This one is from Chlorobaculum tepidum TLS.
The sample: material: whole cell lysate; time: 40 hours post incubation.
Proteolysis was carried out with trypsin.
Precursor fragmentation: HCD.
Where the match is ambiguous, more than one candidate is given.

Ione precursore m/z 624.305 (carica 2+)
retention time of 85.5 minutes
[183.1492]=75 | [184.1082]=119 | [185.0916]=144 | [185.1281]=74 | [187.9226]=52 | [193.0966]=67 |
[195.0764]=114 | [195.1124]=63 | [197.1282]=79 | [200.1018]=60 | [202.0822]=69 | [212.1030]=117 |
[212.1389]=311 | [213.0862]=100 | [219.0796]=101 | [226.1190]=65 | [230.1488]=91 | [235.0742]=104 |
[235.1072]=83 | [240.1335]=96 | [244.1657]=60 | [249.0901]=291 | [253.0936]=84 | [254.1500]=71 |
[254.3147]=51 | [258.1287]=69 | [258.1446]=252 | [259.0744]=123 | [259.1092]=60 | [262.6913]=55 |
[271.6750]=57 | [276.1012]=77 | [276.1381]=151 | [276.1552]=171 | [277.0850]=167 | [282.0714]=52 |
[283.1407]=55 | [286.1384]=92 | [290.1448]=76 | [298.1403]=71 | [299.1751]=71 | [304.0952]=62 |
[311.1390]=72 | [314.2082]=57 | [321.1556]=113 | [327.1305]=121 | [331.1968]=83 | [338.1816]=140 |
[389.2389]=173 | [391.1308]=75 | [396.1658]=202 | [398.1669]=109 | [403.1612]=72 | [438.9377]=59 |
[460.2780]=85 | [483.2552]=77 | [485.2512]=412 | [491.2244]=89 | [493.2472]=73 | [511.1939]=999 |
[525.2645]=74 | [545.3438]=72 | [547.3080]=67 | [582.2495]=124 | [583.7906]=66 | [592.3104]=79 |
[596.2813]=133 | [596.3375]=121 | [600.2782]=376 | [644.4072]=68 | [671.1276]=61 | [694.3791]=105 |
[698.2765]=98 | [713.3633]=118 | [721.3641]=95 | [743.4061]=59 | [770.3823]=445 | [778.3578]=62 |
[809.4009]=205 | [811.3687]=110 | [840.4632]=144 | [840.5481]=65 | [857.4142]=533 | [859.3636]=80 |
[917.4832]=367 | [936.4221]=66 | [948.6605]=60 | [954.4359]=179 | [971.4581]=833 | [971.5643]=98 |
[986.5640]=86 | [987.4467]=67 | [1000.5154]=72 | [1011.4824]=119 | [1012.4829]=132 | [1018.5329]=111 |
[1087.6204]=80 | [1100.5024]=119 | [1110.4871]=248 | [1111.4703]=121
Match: M(ox)KYDFSALEK (0.90)
Modified residues: oxidation on M1
Monoisotopic mass: 1246.5904 Da
Matched intensity: 14%
Backbone bonds with an ion: 7 of 9
Protein's organism: Chlorobaculum tepidum
Neutral mass: 1246.595 Da
Residues whose order the peaks leave open: M1-K2, E9-K10
What each peak is:
212.1389	b2-CH4SO+
258.1287	b2-H2O+
258.1446	y2-H2O+
259.1092	b2-NH3+
276.1381	b2+
276.1552	y2+
389.2389	y3+
460.2780	y4+
547.3080	y5+
694.3791	y6+
809.4009	y7+
859.3636	b7+
954.4359	b8-H2O+
Probable second peptide in the scan: M(ox)ENSGLDFYR, charge 2, m/z 624.27; its peaks: b2+ 277.0850, y2+ 338.1816, b3+ 391.1308, y3+ 485.2512, y4+ 600.2782, y5+ 713.3633, y6+ 770.3823, y7+ 857.4142, y8+ 971.4581, y9+ 1100.5024